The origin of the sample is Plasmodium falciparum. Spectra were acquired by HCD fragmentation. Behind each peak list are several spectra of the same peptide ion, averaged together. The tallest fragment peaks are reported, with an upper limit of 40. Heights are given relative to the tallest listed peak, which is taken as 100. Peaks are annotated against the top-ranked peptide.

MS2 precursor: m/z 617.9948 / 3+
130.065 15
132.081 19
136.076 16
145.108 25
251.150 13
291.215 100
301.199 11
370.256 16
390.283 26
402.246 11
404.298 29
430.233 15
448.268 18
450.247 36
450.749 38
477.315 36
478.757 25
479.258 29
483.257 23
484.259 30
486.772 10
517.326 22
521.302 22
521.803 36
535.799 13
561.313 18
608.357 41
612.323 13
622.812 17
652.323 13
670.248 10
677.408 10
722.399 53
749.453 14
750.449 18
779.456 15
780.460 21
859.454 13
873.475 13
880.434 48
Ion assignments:
| m/z | ion |
|---|---|
| 291.215 | y1 +K[iTRAQ4plex] |
| 390.283 | y2 +V |
| 477.315 | y3 +S |
| 608.357 | y4 +M |
| 722.399 | y5 +N |
| 859.454 | y6 +H |
| 430.233 | y6^2 |
| 486.772 | y7^2 +I |
| 652.323 | b4 |
| 880.434 | b6 +LD |
| 622.812 | b9^2 +IHN |
| 612.323 | precursor-17^3 |
| 251.150 | int IH |
| 479.258 | int LDIH |
| 145.108 | cleaved tag |
Best hit: [iTRAQ4plex]-ISFC[Carbamidomethyl]LDIHNMSVK[iTRAQ4plex]
Confidence: 0.99
Not ruled out: n/a
Modified residues: an iTRAQ 4-plex tag on the N-terminus, carbamidomethylation on C4 and an iTRAQ 4-plex tag on K13
Formula: C76[13C]6H134N20[15N]2O22S2
Monoisotopic mass: 1850.9626 Da
Bond coverage: 8 of 12